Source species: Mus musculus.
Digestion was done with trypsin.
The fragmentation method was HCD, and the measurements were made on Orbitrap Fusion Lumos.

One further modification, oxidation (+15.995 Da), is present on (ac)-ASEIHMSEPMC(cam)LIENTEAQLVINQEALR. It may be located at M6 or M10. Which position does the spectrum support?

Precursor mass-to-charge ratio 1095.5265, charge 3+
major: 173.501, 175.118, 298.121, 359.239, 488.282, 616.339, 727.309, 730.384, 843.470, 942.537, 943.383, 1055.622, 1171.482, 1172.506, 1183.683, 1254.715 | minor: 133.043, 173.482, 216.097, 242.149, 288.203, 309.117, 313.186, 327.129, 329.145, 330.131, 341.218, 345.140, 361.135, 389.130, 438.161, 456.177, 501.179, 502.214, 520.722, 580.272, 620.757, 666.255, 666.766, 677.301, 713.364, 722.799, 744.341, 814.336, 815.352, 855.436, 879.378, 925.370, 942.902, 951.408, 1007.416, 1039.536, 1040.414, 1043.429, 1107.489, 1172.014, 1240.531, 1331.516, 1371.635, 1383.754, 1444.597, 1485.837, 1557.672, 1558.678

The modification sits at M6, so the peptide is (ac)-ASEIHM(ox)SEPMC(cam)LIENTEAQLVINQEALR. A fit to b9^2 at 520.722, b6 at 727.309 and b8 at 943.383 is obtained with M6 and not with M10.

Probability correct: 99%
Identified fragments:
| m/z | ion |
|---|---|
| 175.12 | y1 |
| 288.20 | y2 |
| 359.24 | y3 |
| 488.28 | y4 |
| 616.34 | y5 |
| 730.38 | y6 |
| 843.47 | y7 |
| 942.54 | y8 |
| 1055.62 | y9 |
| 1183.68 | y10 |
| 1254.72 | y11 |
| 1383.75 | y12 |
| 330.13 | b3 |
| 580.27 | b5 |
| 727.31 | b6 |
| 814.34 | b7 |
| 943.38 | b8 |
| 520.72 | b9^2 |
| 1171.48 | b10 |
| 1331.52 | b11 |
| 666.26 | b11^2 |
| 1444.60 | b12 |
| 722.80 | b12^2 |
| 1557.67 | b13 |
| 951.41 | b16^2 |
| 1172.01 | b20^2 |
| 713.36 | y6-17 |
| 855.44 | y15-18^2 |
| 925.37 | b8-18 |
| 942.90 | b16-17^2 |
| 1007.42 | b17-17^2 |
| 216.10 | int NT |
| 242.15 | int QL |
| 313.19 | int AQL |
| 327.13 | int ENT-18 |
| 329.15 | int EAQ |
| 341.22 | int QLV |
| 345.14 | int ENT |
| 389.13 | int PMC(cam) |
| 501.18 | int HM(ox)SE |
| 502.21 | int PMC(cam)L |
| 744.34 | int PMC(cam)LIE |
| 133.04 | immonium C(cam) |
| 1558.68 | b13 isotope |